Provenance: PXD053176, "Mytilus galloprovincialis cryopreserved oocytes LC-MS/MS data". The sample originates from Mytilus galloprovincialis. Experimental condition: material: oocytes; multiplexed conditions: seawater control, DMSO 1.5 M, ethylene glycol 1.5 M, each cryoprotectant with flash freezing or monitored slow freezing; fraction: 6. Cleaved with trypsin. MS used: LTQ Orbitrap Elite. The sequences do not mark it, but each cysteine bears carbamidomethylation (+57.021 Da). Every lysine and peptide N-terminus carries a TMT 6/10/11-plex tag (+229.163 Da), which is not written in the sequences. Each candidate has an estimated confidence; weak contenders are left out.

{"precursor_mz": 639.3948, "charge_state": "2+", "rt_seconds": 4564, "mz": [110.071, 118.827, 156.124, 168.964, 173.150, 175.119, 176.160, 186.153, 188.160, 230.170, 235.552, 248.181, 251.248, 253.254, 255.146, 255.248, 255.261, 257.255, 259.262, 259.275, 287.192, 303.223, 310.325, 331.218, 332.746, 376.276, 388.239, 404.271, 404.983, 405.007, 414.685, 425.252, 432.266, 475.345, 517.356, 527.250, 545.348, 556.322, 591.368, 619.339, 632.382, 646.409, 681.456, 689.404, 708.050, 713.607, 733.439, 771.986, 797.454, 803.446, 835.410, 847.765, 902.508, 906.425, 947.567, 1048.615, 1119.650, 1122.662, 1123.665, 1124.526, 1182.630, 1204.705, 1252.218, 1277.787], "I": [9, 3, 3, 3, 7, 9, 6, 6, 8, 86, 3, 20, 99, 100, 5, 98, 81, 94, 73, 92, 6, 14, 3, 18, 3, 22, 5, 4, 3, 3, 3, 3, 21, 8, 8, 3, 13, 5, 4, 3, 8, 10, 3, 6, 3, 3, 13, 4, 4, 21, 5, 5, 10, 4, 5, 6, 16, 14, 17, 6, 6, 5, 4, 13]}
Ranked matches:
1) TTLSGNVK	0.99
Elemental formula: C50[13C]8H102N12[15N]2O17 | Bonds covered: 7 of 7 | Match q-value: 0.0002 | Observed mass: 1276.775 Da
Marked peaks: 376.276 = y1, 475.345 = y2, 646.409 = y4, 733.439 = y5, 947.567 = y7, 331.218 = b1, 432.266 = b2, 545.348 = b3, 632.382 = b4, 689.404 = b5, 803.446 = b6, 902.508 = b7, 303.223 = a1, 404.271 = a2, 517.356 = a3, 1277.787 = precursor, 230.170 = cleaved tag